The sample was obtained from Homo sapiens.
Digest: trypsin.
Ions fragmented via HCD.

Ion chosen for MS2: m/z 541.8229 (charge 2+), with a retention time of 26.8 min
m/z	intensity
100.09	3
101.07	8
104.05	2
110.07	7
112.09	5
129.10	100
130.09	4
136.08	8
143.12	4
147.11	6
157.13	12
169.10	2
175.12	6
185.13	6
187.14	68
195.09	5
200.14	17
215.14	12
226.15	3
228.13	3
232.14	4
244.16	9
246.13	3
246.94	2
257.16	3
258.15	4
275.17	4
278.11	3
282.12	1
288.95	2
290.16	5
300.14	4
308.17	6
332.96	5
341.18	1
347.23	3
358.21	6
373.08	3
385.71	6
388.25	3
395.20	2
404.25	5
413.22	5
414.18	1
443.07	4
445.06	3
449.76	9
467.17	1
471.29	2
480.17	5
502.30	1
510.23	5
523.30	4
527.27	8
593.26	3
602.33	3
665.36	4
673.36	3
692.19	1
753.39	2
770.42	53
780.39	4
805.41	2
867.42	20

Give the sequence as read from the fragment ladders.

The precursor ion (m/z 541.8229, charge 2+) has a neutral mass of 1081.631 Da.

y series read C-terminus first; origin at water plus a proton (19.018):
y1 147.11: +128.09 = K
y2 244.16: +97.05 = P
y3 358.21: +114.05 = N
y4 471.29: +113.08 = L/I
y5 602.33: +131.04 = M
y6 673.36: +71.03 = A
y7 770.42: +97.06 = P
From the final y ion to the full peptide (MH+): 312.22 = maybe R + R

So far the sequence reads <312.22>PAMLNPK, with masses in place of the unread parts. Read L as L or I.

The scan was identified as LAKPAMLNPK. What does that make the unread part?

312.22 = LAK (calculated 312.216)
Calculated mass 1081.632 Da; observed 1081.631 Da.

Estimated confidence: 99%
Marked peaks: y1-H2O at 129.10, y7 at 770.42, a2 at 157.13, y2 at 244.16, y8++ at 449.76, internal PAMLN at 527.27, y3 at 358.21, y7++ at 385.71, y1 at 147.11, b2 at 185.13, internal PAM at 300.14, y1-NH3 at 130.09, y6 at 673.36, y2-H2O at 226.15, y5 at 602.33, imm. M at 104.05, y7-NH3 at 753.39, y4 at 471.29, y3-NH3 at 341.18